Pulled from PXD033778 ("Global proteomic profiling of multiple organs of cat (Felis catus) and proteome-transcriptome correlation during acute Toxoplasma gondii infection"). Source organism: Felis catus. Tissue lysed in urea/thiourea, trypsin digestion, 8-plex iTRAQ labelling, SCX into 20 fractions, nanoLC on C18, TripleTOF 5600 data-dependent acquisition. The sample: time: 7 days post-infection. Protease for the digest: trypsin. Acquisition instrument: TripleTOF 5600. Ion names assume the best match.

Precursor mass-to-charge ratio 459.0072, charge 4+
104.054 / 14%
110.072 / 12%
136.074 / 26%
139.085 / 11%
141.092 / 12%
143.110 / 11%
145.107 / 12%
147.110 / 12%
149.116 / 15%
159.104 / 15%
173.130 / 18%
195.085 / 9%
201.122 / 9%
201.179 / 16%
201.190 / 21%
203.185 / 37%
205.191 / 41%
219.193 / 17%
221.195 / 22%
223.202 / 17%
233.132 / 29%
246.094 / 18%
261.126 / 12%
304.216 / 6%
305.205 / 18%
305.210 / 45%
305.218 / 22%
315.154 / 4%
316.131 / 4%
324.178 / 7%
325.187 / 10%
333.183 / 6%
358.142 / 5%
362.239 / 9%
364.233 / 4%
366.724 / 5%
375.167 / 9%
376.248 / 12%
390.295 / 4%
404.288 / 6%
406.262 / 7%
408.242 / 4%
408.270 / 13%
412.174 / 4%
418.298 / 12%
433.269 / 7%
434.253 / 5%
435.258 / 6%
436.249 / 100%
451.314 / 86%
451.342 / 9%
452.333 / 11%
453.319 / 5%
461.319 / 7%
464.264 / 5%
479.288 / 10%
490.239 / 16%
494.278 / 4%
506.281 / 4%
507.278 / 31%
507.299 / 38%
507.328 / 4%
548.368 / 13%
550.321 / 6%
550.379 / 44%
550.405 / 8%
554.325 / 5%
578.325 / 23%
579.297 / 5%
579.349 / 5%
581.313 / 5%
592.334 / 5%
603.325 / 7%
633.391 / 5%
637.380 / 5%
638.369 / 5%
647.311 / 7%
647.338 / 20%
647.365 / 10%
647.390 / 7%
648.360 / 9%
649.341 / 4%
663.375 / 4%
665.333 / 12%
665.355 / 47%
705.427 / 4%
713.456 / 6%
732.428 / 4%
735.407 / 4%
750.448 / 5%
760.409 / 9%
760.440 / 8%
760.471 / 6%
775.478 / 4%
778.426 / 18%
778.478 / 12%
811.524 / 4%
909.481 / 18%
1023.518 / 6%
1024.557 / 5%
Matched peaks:
y1: 451.31
y2: 550.38
y3: 713.46
b1: 436.25
b2: 507.30
b3: 578.33
b4: 665.36
b5: 778.43
b6: 909.48
b7: 1023.52
b4-H2O: 647.34
b5-H2O: 760.44
a2: 479.29
a3: 550.32
a5: 750.45
internal NPY: 375.17
imm M: 104.05
imm Y: 136.07
intact tag: 305.21
Leading candidate: (itraq8)-MAASIMNPYVK(itraq8) - 0.99
PTMs: an iTRAQ 8-plex tag on the N-terminus and an iTRAQ 8-plex tag on K11; Chemical formula: C68[13C]14H137N19[15N]2O21S2; Theoretical neutral mass: 1832.0150 Da; Mass error: -8.3 ppm; Bond coverage: 10 of 10; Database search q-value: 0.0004; From protein: ATP synthase peripheral stalk subunit OSCP, mitochondrial (ATP5PO, A0ABI7YNG7); Residues: 74-84; Measured neutral mass: 1832.000 Da; Residues whose order the peaks leave open: none